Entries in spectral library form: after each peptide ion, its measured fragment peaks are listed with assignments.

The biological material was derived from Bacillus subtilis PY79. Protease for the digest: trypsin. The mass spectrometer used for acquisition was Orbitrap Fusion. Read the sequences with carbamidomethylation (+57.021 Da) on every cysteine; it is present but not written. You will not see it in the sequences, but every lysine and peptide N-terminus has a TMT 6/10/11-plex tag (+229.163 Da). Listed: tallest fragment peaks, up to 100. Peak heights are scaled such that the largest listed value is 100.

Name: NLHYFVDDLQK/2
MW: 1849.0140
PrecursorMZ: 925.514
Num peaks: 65
110.072 6 imm. H
120.081 1 imm. F
136.076 3 imm. Y
159.133 2
176.160 5
178.231 3
188.160 5
230.171 35 cleaved tag
248.182 3
251.151 3 internal LH
259.267 100
273.135 4 internal HY-CO
273.213 1
283.145 2 internal YF-CO
301.130 4 internal HY
311.140 2 internal YF
315.265 2
316.219 7 a1
330.131 1 internal VDD
344.214 34 b1
345.198 2
376.277 12 y1
379.214 1
414.215 2 internal LHY
429.304 17 a2
430.189 3
437.290 1
448.199 2 internal HYF
457.299 24 b2
477.199 1 internal FVDD
487.309 2 y2-NH3
490.308 1
504.336 8 y2
549.336 2
550.368 1
566.363 13 a3
577.331 1 b3-NH3
594.358 24 b3
617.420 12 y3
662.377 1
715.420 1 y4-NH3
729.427 5 a4
732.447 8 y4
757.422 12 b4
777.323 1
817.460 1
847.473 5 y5
876.494 3 a5
890.406 1
904.491 6 b5
946.542 5 y6
975.565 1 a6
978.604 3
1002.523 1
1003.556 2 b6
1093.611 7 y7
1106.661 1
1118.584 4 b7
1179.714 1
1233.611 7 b8
1236.620 1
1256.674 6 y8
1293.656 1
1393.730 2 y9
1691.885 2
Est. probability: 99%

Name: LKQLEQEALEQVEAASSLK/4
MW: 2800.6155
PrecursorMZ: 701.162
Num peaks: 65
101.071 2 imm. Q
102.055 3 imm. E
120.081 2
136.076 1
183.113 1 internal SL-H2O
201.124 1 internal SL
213.088 1
229.119 2 internal VE
230.171 6 cleaved tag
240.098 3 internal EQ-H2O
243.135 2 internal LE
258.109 2 internal EQ
259.268 17
339.167 1
371.194 1 internal QLE
376.277 20 y1
423.199 1
489.361 14 y2
576.394 11 y3
626.420 2
627.413 2
645.415 1 y4-H2O
663.426 15 y4
663.904 2
699.423 3
716.453 1 y5-H2O
734.463 10 y5
745.396 2
755.965 2
787.491 1 y6-H2O
805.500 7 y6
820.489 2
828.574 3 b3
844.464 2
915.502 2
916.533 2 y7-H2O
934.545 7 y7
941.655 5 b4
998.539 1
1016.549 1
1033.610 1 y8
1042.707 1 a5
1070.700 14 b5
1170.764 2 a6
1198.757 16 b6
1299.795 6
1309.777 1
1327.801 57 b7
1370.844 5 a8
1380.828 3 b8-H2O
1398.837 100 b8
1483.929 4 a9
1493.899 2 b9-H2O
1511.919 52 b9
1612.972 4 a10
1622.949 2 b10-H2O
1640.961 56 b10
1657.992 13
1723.009 1
1741.029 5 a11
1751.007 5 b11-H2O
1769.025 42 b11
1868.094 3 b12
1943.033 3
1997.136 3 b13
Est. probability: 99%

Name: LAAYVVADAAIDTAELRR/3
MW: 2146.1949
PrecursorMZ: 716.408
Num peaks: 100
101.071 2
110.071 9
112.087 2 imm. R-NH3
120.081 7
136.076 10 imm. Y
169.134 2
175.119 17 y1
176.160 5
178.231 4
188.160 4
197.129 2
222.656 4 y3++
230.171 39 cleaved tag
248.181 5
257.125 2
258.109 3 internal ADA
259.269 100
286.140 4 internal VAD
315.260 8 a1
317.175 4
331.219 3 y2
343.255 10 b1
376.277 21
387.272 2
414.293 6 b2
420.221 3
444.304 5 y3
447.314 2
464.248 5
472.298 7
473.330 12
485.330 16 b3
487.310 4
489.362 4
504.336 3
505.321 3
531.264 6
571.323 2
576.357 4
585.384 3
587.842 3
589.333 4
602.338 3
620.399 3 a4
627.360 2 y5-NH3
644.387 2 y5
648.394 36 b4
656.421 3
679.904 4
704.419 2
719.468 2 a5
728.408 4 y6-NH3
729.431 2
732.446 2
745.432 28 y6
747.463 43 b5
792.412 4
800.428 3
817.448 2
843.436 7 y7-NH3
845.532 2
846.531 15 b6
860.461 4 y7
870.456 2
872.497 3
892.465 3
913.512 2
917.568 5 b7
930.604 3
941.507 2
956.522 4 y8-NH3
959.521 3
962.482 8
973.549 3 y8
1027.559 4 y9-NH3
1032.595 9 b8
1043.690 2
1044.578 2 y9
1057.554 2
1076.590 2
1098.593 2 y10-NH3
1103.633 2 b9
1114.725 3
1115.619 17 y10
1174.669 2 b10
1213.622 2 y11-NH3
1243.769 3
1245.842 2
1273.703 7
1284.661 4 y12-NH3
1359.801 15
1383.731 2 y13-NH3
1431.331 2
1458.867 7
1555.805 3
1804.960 4 y17
1989.077 12
2109.122 8
2330.390 2
2702.535 6
Est. probability: 99%